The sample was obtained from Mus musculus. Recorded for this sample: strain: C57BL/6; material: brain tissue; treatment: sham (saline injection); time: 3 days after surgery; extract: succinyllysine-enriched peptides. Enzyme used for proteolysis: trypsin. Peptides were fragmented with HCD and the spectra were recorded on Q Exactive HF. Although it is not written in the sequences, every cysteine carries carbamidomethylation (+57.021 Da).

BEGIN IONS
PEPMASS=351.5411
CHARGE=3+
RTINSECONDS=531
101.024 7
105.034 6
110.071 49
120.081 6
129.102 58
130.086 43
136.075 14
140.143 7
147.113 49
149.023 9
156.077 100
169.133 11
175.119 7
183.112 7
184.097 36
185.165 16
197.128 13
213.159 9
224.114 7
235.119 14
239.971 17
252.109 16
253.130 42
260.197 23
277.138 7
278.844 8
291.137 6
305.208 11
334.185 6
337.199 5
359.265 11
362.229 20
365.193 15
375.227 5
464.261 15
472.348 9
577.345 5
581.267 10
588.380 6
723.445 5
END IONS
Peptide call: TK[Succinyl]GGHLVLK
Chance of being right: 99%
Molecular formula: C47H81N13O14 | Calculated mass: 1051.6026 Da | Share of listed intensity explained: 46% | From protein: Transmembrane protein 143 (Tmem143, Q8VD26) | Position in protein: 241-249 | Neutral mass: 1051.601 Da
Annotated peaks: 147.113 (y1); 260.197 (y2); 359.265 (y3); 472.348 (y4); 305.208 (y5²⁺); 723.445 (y7); 362.229 (y7²⁺); 581.267 (b5); 291.137 (b5²⁺); 129.102 (y1-H2O); 130.086 (y1-NH3); 252.109 (int(GGH)); 365.193 (int(GGHL)); 110.071 (immonium H)